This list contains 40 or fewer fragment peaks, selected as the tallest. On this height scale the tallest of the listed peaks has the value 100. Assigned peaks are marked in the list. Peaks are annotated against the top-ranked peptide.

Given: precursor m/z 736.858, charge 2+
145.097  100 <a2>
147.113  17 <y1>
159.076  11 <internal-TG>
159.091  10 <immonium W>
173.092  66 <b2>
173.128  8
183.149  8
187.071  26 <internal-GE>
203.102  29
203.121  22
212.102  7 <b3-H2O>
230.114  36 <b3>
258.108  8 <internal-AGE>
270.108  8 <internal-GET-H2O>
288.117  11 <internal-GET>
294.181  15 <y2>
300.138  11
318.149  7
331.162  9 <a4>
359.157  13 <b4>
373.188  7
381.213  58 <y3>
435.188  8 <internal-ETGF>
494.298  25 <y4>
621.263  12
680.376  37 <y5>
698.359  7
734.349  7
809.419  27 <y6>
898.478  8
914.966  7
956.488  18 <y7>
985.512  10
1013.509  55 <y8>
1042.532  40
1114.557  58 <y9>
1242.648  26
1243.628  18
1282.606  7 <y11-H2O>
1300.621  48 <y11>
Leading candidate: TAGETGFEWISFK 0.99
Elemental formula: C69H97N15O21
Intensity explained: 75%
Residues whose order the peaks leave open: T1-A2

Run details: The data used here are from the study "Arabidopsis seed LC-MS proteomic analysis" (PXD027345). Material from Arabidopsis thaliana was analysed. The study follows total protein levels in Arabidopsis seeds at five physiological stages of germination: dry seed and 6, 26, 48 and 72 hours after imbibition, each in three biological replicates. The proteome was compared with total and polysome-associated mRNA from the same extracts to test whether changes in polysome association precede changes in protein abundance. Conditions of this sample: strain: Columbia-0; material: germinating seeds; genotype: wild type; extract: total protein, chloroform/methanol precipitation, tryptic digest. Cleavage enzyme: trypsin. Mass spectrometer: Q Exactive HF. Fragmentation method: HCD.